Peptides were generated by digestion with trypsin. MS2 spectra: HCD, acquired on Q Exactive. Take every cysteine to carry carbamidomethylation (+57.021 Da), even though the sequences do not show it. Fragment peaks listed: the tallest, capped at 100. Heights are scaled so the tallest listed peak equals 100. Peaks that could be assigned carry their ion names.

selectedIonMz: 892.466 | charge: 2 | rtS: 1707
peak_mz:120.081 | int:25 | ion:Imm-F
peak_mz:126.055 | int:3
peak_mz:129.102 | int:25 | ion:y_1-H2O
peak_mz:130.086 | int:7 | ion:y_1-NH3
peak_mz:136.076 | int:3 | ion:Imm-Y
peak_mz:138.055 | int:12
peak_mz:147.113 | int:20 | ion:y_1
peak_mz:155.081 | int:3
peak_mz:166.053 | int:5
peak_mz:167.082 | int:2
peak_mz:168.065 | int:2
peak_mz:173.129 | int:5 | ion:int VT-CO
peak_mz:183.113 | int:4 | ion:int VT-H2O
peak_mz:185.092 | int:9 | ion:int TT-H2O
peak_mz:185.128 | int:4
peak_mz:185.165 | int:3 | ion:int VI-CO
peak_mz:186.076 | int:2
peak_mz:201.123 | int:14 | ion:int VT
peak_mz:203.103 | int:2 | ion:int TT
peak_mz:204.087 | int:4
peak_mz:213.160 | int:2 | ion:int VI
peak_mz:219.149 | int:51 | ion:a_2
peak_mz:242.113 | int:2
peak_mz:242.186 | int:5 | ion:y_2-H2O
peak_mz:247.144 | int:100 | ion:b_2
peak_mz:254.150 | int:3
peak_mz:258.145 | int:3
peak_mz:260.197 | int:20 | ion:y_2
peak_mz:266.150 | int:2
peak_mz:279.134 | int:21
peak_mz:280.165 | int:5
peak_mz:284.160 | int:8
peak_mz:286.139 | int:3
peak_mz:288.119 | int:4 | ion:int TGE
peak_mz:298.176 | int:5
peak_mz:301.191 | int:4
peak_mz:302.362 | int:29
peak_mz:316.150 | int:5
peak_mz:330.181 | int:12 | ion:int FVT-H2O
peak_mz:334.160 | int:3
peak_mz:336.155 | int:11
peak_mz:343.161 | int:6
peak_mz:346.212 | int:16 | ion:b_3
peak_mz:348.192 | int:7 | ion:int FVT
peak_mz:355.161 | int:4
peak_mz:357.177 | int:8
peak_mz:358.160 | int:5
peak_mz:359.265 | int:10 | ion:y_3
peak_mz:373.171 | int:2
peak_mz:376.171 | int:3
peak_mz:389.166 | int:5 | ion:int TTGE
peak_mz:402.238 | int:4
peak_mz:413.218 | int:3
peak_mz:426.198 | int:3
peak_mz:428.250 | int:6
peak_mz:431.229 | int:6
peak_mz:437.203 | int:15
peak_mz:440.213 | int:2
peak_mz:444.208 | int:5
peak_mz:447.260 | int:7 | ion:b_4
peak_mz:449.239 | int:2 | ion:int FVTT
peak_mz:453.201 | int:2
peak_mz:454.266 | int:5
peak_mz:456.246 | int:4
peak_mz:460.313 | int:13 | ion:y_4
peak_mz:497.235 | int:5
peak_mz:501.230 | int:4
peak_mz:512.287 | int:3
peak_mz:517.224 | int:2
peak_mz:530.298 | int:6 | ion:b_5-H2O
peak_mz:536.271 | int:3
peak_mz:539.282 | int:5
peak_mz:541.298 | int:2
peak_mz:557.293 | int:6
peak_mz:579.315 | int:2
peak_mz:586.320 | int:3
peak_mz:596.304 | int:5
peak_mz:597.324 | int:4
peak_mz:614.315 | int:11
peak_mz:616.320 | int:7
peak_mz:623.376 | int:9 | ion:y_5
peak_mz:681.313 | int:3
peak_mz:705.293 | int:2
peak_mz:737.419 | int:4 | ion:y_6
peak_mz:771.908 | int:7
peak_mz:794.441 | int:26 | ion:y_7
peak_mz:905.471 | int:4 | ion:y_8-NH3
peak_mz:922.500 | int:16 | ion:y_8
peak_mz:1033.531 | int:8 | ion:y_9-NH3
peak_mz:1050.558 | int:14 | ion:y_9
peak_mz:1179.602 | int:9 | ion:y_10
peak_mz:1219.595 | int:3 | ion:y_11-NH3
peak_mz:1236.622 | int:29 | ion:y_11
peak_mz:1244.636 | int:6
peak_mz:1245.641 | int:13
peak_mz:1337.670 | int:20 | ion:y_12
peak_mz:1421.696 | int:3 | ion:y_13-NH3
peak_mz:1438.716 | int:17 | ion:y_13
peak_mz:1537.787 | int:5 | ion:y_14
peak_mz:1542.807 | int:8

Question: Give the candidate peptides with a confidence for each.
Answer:
* VFVTTGEQQGNYTVIK - very high